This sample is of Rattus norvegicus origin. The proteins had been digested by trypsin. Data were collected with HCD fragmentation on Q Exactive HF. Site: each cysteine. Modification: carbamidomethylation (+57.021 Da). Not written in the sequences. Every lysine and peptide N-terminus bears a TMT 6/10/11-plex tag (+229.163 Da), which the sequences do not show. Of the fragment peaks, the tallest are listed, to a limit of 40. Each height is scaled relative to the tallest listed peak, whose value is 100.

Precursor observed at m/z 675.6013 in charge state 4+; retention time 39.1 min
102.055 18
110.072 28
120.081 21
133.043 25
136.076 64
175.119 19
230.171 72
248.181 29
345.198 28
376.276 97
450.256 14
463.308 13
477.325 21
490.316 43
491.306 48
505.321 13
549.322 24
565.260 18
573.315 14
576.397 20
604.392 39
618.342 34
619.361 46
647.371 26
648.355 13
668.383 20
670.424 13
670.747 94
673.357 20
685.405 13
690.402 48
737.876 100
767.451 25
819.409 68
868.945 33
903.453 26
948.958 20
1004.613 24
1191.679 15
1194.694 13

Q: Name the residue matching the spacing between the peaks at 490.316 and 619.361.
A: Observed 129.045, residue mass 129.043, matched to glutamate (E).

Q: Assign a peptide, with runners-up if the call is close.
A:
1) N[Deamidated]VDKNDEAEYVCIAENK, probability 95%

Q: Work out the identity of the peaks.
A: 102.055 = immonium E; 133.043 = immonium C(cam); 136.076 = immonium Y; 230.171 = whole tag; 345.198 = b1; 376.276 = y1; 490.316 = y2; 573.315 = b6 2+; 619.361 = y3; 673.357 = b8 2+; 690.402 = y4; 737.876 = b9 2+; 819.409 = b10 2+; 868.945 = b11 2+; 948.958 = b12 2+

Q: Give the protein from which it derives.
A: Neural cell adhesion molecule 1 (Ncam1, P13596), residues 277 to 293.

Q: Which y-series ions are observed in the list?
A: y1, y2, y3 and y4.